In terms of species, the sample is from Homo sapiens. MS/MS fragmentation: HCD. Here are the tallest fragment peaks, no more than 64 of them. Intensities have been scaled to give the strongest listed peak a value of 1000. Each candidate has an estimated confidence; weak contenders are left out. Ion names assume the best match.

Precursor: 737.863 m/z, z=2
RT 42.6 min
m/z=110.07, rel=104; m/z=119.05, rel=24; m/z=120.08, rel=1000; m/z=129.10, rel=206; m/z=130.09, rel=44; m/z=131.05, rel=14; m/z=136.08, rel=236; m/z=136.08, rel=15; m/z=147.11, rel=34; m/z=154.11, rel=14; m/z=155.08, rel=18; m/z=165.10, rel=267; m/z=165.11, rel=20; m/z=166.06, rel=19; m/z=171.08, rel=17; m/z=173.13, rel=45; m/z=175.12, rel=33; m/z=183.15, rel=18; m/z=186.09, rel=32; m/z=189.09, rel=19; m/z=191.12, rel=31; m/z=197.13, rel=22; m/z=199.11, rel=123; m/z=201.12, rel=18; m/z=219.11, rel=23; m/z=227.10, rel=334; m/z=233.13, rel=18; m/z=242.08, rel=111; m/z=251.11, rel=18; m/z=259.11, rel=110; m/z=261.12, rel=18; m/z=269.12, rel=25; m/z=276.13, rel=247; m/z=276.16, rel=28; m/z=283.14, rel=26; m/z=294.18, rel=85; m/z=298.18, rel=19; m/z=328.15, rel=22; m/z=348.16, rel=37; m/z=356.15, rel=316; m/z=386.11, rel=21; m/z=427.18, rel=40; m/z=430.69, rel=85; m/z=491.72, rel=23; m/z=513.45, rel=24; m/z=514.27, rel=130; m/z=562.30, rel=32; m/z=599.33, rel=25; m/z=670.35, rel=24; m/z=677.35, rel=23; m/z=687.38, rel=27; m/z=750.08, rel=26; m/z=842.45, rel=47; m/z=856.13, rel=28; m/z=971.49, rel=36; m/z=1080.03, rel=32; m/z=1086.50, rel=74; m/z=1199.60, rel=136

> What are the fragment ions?
120.08,imm F
129.10,y1-H2O
130.09,y1-NH3
136.08,imm Y
147.11,y1
259.11,b2-NH3
276.13,b2
294.18,y2
514.27,y4
971.49,y8
1086.50,y9
1199.60,y10

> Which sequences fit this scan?
1. FQLDENTIGYFK	firm